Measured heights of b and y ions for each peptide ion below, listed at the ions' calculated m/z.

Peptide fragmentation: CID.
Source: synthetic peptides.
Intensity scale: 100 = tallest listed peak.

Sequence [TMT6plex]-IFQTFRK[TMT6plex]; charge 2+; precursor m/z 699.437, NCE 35
<peaks>
'1055.620','100' = y6
'376.276','87' = y1
'1022.598','65' = b6
'343.254','51' = b1
'618.381','27' = b3
'490.323','25' = b2
'679.445','23' = y3
'780.493','21' = y4
'908.552','20' = y5
'719.429','17' = b4
'528.314','11' = y6++
'511.803','10' = b6++
'866.497','9' = b5
'532.377','8' = y2
'454.779','4' = y5++
'390.750','1' = y4++
</peaks>

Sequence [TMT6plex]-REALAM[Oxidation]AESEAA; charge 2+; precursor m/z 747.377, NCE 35
<peaks>
'667.335','100' = b10++
'702.853','42' = b11++
'559.297','28' = b8++
'602.813','15' = b9++
'699.435','11' = b4
'770.472','8' = b5
'586.351','6' = b3
'386.271','5' = b1
'515.314','5' = b2
'917.508','5' = b6
'1117.587','5' = b8
'459.257','4' = b6++
'494.776','4' = b7++
'724.282','3' = y7
'988.545','3' = b7
'377.167','2' = y4
'577.246','2' = y6
'1204.619','2' = b9
'506.209','1' = y5
</peaks>

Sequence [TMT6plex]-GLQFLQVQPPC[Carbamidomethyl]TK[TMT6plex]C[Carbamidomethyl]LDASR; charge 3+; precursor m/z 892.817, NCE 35
<peaks>
'767.389','100' = y11++
'1172.631','59' = b16++
'1143.672','40' = b8
'916.545','30' = b6
'675.403','29' = b4
'1533.771','27' = y11
'1015.614','21' = b7
'788.487','19' = b5
'333.188','17' = y3
'1251.666','17' = b18++
'528.334','14' = b3
'880.953','13' = y13++
'831.419','8' = y12++
'1436.719','8' = y10
'718.863','7' = y10++
'944.982','6' = y14++
'1001.524','6' = y15++
'400.276','5' = b2
'721.330','5' = y6
'1075.058','5' = y16++
'978.561','4' = b13++
'1058.576','4' = b14++
'1139.088','4' = y17++
'670.337','3' = y9++
'1078.588','3' = y7
'1115.118','3' = b15++
'1179.635','3' = y8
'1195.630','3' = y18++
'561.299','2' = y5
'590.321','2' = y8++
'1339.666','2' = y9
'1661.830','2' = y12
'287.192','1' = b1
'448.215','1' = y4
'539.797','1' = y7++
'1208.150','1' = b17++
</peaks>

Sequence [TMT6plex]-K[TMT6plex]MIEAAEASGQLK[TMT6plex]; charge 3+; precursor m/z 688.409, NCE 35
<peaks>
'616.360','100' = b7++
'651.878','60' = b8++
'673.380','53' = y11++
'376.276','52' = y1
'761.472','46' = y5
'674.440','43' = y4
'551.838','35' = b6++
'516.798','30' = y8++
'844.476','30' = b12++
'787.934','29' = b11++
'489.360','27' = y2
'481.279','25' = y7++
'832.509','24' = y6
'617.418','23' = y3
'723.905','15' = b10++
'416.280','14' = b3++
'961.552','11' = y7
'359.738','8' = b2++
'587.428','8' = b1
'1032.589','8' = y8
'1031.632','7' = b5
'695.394','5' = b9++
'1102.669','5' = b6
'1103.626','5' = y9
'1232.668','5' = y10
'831.553','4' = b3
'960.595','4' = b4
'718.469','3' = b2
'416.758','2' = y6++
'1231.712','2' = b7
</peaks>

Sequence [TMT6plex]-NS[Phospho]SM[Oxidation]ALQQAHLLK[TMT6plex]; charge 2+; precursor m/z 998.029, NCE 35
<peaks>
'810.540','100' = y5
'739.503','92' = y4
'929.400','78' = b6
'1066.657','66' = y7
'1256.554','65' = b9
'376.276','52' = y1
'1619.781','45' = b12
'489.360','37' = y2
'938.598','31' = y6
'1250.778','26' = y9
'816.316','20' = b5
'1484.846','20' = y11
'602.444','19' = y3
'1179.741','15' = y8
'1506.697','12' = b11
'344.213','11' = b1
'1057.459','11' = b7
'753.852','10' = b11++
'826.426','9' = y12++
'511.211','8' = b2
'1393.613','8' = b10
'697.310','5' = b10++
'745.279','5' = b4
'1397.814','5' = y10
'1651.844','4' = y12
'699.410','3' = y10++
'742.926','3' = y11++
'598.244','2' = b3
'1185.517','2' = b8
</peaks>

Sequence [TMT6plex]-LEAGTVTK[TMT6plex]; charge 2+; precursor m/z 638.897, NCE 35
<peaks>
'805.498','100' = y6
'472.297','93' = b2
'934.541','71' = y7
'376.276','64' = y1
'734.461','55' = y5
'477.323','54' = y2
'543.334','51' = b3
'343.254','49' = b1
'677.440','45' = y4
'576.392','39' = y3
'600.355','39' = b4
'800.472','35' = b6
'701.403','30' = b5
'901.519','21' = b7
'467.774','2' = y7++
'339.223','1' = y4++
'367.734','1' = y5++
</peaks>